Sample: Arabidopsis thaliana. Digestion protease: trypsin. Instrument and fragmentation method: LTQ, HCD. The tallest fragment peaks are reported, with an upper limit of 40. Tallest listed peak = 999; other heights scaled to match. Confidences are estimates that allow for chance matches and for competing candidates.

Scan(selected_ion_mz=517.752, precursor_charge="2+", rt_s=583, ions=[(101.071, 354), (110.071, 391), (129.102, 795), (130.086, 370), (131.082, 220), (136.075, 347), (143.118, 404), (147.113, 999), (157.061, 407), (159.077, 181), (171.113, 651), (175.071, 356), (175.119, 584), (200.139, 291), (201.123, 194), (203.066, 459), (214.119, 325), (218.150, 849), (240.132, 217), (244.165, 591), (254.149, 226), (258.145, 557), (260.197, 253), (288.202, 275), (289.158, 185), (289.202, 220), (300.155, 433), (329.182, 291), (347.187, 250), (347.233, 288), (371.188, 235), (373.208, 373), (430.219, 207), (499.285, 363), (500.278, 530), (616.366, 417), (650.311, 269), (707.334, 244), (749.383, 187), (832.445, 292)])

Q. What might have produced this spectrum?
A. SDSESITAPK, probability 99%

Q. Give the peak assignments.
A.
129.102	y1-H2O
130.086	y1-NH3
147.113	y1
175.071	a2
203.066	b2
244.165	y2
373.208	y7++
616.366	y6
832.445	y8

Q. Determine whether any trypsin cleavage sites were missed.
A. No, none.